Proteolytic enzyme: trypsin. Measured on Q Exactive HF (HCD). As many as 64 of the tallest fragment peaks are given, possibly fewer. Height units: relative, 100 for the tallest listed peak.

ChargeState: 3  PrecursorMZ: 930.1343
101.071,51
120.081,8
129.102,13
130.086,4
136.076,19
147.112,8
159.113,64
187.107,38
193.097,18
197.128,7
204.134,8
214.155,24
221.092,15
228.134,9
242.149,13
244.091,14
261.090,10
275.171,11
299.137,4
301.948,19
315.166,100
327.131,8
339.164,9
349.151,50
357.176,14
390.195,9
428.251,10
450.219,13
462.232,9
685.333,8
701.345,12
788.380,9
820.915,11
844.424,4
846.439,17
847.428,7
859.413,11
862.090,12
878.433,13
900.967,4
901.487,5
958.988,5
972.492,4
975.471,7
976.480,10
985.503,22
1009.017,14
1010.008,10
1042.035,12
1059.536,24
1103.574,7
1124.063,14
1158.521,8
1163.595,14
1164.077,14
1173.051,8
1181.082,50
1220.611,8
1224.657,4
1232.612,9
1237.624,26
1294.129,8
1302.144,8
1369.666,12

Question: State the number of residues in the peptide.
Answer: A total of 24 residues.

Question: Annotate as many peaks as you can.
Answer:
y1 147.112
y4 450.219
y7 846.439
y8 975.471
y9 1103.574
y10 1232.612
y14 2+ 844.424
y15 2+ 900.967
y17 2+ 1009.017
y18 2+ 1059.536
y19 2+ 1124.063
y20 2+ 1181.082
y21 2+ 1237.624
b2 187.107
b3 315.166
b4 428.251
y1-H2O 129.102
y1-NH3 130.086
a2 159.113
internal QI-CO 214.155
internal VQ 228.134
internal QI 242.149
internal NE 244.091
internal INE-H2O 339.164
internal INE 357.176
imm Q 101.071

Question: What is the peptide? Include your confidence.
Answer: SVQINETTDLNELVEKEPWLSSEK
Estimated probability: 0.99